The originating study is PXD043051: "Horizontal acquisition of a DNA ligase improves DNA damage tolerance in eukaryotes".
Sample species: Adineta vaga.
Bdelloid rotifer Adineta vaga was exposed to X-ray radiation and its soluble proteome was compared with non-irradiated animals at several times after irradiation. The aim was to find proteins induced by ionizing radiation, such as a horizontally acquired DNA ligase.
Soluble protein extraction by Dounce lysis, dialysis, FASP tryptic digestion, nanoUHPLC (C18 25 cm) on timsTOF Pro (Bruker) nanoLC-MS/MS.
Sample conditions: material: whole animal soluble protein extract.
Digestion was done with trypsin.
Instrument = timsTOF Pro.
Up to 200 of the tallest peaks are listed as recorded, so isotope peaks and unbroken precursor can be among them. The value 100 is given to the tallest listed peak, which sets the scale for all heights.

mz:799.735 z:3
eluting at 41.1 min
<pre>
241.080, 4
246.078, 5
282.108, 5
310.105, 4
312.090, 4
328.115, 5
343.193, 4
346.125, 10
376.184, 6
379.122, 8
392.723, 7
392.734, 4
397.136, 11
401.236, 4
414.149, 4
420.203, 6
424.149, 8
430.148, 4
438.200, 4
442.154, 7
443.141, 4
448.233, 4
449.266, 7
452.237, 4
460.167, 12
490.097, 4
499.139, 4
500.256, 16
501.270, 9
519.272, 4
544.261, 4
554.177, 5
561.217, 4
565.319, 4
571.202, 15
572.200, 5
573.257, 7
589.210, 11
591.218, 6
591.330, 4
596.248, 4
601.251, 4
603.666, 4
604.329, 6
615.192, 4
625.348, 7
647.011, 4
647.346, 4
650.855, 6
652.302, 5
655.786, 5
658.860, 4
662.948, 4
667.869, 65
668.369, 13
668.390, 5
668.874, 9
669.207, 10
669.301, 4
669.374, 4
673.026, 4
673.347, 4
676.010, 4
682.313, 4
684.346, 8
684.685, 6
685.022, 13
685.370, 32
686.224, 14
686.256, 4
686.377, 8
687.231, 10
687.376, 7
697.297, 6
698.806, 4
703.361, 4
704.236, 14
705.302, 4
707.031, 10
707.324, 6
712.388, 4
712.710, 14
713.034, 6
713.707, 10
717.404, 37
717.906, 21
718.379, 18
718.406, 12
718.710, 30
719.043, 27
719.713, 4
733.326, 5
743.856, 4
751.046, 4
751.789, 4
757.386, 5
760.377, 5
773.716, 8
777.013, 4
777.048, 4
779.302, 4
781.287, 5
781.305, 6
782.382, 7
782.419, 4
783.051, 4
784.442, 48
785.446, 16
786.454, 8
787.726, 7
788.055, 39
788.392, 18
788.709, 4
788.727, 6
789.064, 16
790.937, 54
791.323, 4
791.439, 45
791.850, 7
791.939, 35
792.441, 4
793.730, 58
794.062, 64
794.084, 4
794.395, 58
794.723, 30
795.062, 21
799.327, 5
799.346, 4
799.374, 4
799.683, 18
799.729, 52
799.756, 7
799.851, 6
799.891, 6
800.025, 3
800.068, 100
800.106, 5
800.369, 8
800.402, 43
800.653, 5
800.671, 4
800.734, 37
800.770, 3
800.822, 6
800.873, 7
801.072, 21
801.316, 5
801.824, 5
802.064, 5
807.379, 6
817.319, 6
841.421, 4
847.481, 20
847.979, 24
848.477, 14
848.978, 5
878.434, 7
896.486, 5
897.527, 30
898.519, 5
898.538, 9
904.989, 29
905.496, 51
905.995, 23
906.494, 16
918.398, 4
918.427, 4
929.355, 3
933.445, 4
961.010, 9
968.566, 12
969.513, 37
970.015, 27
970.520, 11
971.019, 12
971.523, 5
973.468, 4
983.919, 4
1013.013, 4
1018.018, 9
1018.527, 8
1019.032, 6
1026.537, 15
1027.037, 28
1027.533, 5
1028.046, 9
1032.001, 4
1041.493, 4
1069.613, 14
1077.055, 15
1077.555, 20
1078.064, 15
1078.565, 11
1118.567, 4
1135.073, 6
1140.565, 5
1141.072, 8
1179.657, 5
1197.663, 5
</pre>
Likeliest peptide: EDTNEDIFVHQTAIVK(cam)NNPR (confidence 90%)
Mods: carbamidomethylation on K16
Molecular formula: C102H161N31O36
Backbone bonds with an ion: 15 of 19
Precursor neutral mass: 2396.183 Da
Stretches of unproven order: E1-D2, N17-R20
What each peak is:
- 328.12: b3-H2O+
- 343.19: y5++
- 346.13: b3+
- 376.18: internal DIF
- 392.72: y6++
- 442.15: b4-H2O+
- 443.14: b4-NH3+
- 449.27: y7++
- 460.17: b4+
- 500.26: y4+
- 561.22: a5+
- 571.20: b5-H2O+
- 589.21: b5+
- 655.79: b11-H2O++
- 658.86: y11-H2O++
- 667.87: y11++
- 668.37: y11++ 13C
- 668.87: y11++ 13C2
- 669.37: y11++ 13C3
- 685.37: y5+
- 686.22: b6-H2O+
- 686.38: y5+ 13C
- 687.23: b6-H2O+ 13C
- 687.38: y5+ 13C2
- 704.24: b6+
- 717.40: y12++
- 717.91: y12++ 13C
- 718.38: y18+++
- 718.41: y12++ 13C2
- 718.71: y18+++ 13C
- 719.04: y18+++ 13C2
- 782.42: y13-NH3++
- 784.44: y6+
- 785.45: y6+ 13C
- 786.45: y6+ 13C2
- 790.94: y13++
- 791.44: y13++ 13C
- 791.94: y13++ 13C2
- 792.44: y13++ 13C3
- 793.73: parent-H2O+++
- 794.06: parent-H2O+++ 13C
- 794.40: parent-H2O+++ 13C2
- 794.72: parent-H2O+++ 13C3
- 799.73: parent+++
- 807.38: b14++
- 817.32: b7+
- 847.48: y14++
- 847.98: y14++ 13C
- 848.48: y14++ 13C2
- 848.98: y14++ 13C3
- 896.49: y15-NH3++
- 897.53: y7+
- 898.54: y7+ 13C
- 904.99: y15++
- 905.50: y15++ 13C
- 906.00: y15++ 13C2
- 906.49: y15++ 13C3
- 961.01: y16-NH3++
- 968.57: y8+
- 969.51: y16++
- 970.02: y16++ 13C
- 970.52: y16++ 13C2
- 971.02: y16++ 13C3
- 1018.02: y17-NH3++
- 1018.53: y17-NH3++ 13C
- 1019.03: y17-NH3++ 13C2
- 1026.54: y17++
- 1027.04: y17++ 13C
- 1027.53: y17++ 13C2
- 1069.61: y9+
- 1077.06: y18++
- 1077.56: y18++ 13C
- 1078.06: y18++ 13C2
- 1078.57: y18++ 13C3
- 1179.66: y10-H2O+
- 1197.66: y10+